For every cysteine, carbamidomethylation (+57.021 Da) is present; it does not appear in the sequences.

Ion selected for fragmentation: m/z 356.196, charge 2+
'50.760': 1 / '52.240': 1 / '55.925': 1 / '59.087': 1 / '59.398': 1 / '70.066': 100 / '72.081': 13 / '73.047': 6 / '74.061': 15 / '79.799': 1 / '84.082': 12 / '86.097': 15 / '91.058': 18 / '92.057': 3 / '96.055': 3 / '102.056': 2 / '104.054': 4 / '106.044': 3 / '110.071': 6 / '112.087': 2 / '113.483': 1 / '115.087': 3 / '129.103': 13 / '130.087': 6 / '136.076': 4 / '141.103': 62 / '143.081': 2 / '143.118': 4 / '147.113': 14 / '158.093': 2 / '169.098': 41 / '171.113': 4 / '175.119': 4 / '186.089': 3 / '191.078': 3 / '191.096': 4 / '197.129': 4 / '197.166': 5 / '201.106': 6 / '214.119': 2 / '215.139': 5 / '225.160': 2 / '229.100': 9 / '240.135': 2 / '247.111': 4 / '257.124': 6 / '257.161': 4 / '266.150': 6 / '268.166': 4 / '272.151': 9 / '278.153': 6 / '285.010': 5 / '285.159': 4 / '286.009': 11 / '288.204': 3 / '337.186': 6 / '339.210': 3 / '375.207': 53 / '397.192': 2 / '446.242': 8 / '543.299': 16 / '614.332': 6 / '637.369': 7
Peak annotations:
70.07 → immonium P
84.08 → immonium K-NH3
104.05 → immonium M
129.10 → y1-H2O
130.09 → y1-NH3
141.10 → a2
147.11 → y1
169.10 → b2
201.11 → int PM-CO
229.10 → int PM
240.14 → int APA
266.15 → b3
272.15 → y5²⁺
278.15 → y2
337.19 → b4
375.21 → y3
397.19 → int PAPM
446.24 → y4
543.30 → y5
614.33 → y6
Candidates, best first:
1. PAPAPMK (almost certain, 99%)
Mods: none
Chemical formula: C32H54N8O8S
Monoisotopic mass: 710.3785 Da
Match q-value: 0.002
Protein match: Small ribosomal subunit protein bS16 (rpsP, A0ABY3YXC1)
Neutral mass: 710.377 Da
Residues the ladder does not order: none

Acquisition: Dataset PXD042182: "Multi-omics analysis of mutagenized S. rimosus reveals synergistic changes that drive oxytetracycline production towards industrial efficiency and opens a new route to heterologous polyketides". Derived from Streptomyces rimosus subsp. rimosus. Conditions of this sample: material: cells. Protease: trypsin. Measured on Q Exactive HF. Fragment m/z values are singly charged equivalents where a charge could be assigned, and as recorded otherwise.